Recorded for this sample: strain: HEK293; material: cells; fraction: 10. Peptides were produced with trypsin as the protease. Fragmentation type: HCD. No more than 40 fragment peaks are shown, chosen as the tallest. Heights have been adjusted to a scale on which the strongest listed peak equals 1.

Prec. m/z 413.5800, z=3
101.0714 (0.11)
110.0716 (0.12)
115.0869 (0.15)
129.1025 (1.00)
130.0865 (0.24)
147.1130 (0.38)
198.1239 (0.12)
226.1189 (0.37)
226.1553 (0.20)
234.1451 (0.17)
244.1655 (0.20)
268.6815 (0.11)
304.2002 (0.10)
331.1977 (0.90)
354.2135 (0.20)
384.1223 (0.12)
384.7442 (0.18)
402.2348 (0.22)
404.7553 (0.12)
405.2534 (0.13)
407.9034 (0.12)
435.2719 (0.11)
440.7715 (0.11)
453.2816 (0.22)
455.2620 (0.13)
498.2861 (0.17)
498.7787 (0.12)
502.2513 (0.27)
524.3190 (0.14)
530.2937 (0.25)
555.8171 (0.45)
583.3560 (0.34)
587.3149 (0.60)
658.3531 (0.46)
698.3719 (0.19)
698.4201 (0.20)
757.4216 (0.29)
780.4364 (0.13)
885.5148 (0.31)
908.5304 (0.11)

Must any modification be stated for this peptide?
No.

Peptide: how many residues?
A total of 13 residues.

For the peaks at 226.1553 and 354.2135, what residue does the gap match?
The residue mass of glutamine (Q) is 128.0586, which matches the gap of 128.0582.

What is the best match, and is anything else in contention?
{"KPQKVAGGAAPSK": "99%"}

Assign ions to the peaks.
y1 147.1130 | y2 234.1451 | y3 331.1977 | y4 402.2348 | y6 530.2937 | y7 587.3149 | y8 658.3531 | y9 757.4216 | y10 885.5148 | y12^2 555.8171 | b2 226.1553 | b3 354.2135 | b10 908.5304 | y1-H2O 129.1025 | y1-NH3 130.0865 | y5-H2O 455.2620 | y11-H2O^2 498.2861 | y11-NH3^2 498.7787 | precursor-NH3^3 407.9034 | PQ-CO internal 198.1239 | PQ internal 226.1189 | PQKV internal 453.2816 | PQKVA internal 524.3190 | Imm-Q 101.0714

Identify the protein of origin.
Nucleolar and coiled-body phosphoprotein 1 (NOLC1, Q14978), residues 493 to 505.

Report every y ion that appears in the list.
y1, y2, y3, y4, y6, y7, y8, y9, y10 and y12.